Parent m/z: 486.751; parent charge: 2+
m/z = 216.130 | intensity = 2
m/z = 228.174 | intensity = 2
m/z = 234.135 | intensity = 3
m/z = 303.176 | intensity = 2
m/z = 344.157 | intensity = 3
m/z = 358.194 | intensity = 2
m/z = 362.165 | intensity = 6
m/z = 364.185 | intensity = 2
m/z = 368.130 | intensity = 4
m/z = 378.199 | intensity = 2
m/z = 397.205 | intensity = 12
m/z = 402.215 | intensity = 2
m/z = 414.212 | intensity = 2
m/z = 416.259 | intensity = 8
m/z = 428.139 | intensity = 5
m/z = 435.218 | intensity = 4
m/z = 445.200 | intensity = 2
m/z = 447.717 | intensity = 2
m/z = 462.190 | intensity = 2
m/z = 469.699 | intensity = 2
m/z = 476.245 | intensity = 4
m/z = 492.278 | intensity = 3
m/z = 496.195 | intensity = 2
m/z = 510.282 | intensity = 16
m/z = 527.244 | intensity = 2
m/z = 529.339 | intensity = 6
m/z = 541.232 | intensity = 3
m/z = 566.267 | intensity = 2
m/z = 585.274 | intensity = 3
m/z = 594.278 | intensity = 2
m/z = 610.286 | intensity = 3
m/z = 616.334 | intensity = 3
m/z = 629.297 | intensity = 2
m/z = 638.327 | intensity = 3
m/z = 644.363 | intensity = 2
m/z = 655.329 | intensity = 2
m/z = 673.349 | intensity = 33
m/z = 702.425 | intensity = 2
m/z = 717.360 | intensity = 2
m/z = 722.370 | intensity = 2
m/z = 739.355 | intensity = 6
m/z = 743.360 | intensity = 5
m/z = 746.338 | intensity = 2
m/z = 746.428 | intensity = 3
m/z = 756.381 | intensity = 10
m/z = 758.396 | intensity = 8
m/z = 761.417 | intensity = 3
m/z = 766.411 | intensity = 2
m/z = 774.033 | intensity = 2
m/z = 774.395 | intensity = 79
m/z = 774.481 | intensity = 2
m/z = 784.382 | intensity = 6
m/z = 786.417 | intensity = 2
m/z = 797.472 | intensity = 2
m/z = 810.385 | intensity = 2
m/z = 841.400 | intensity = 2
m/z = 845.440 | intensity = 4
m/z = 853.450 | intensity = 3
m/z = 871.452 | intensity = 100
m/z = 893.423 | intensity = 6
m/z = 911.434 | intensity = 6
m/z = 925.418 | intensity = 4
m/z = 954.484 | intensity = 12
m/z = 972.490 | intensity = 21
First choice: TPTYIYSK
Estimated confidence: very strong, 99%
Not ruled out: none
Mods: none
Matched intensity: 66%
Bond coverage: 6 of 7
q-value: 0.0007
Protein match: ABC transporter domain-containing protein (PDIGIT_LOCUS3732, A0A9W4U8C4)
Protein positions: 1212-1219
Species: Periconia digitata
Precursor neutral mass: 971.487 Da
Order taken from the database: S7-K8
Explained peaks:
397.205 y3
510.282 y4
673.349 y5
774.395 y6
871.452 y7
739.355 b6
216.130 y2-H2O
492.278 y4-H2O
756.381 y6-H2O
445.200 b4-H2O
972.490 precursor
344.157 int PTY-H2O
362.165 int PTY
364.185 int IYS
378.199 int TYI
527.244 int YIYS

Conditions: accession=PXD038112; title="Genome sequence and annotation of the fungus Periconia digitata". Sample from Periconia digitata. The protein sample was treated with trypsin for digestion. Mass spectrometer used: timsTOF Pro.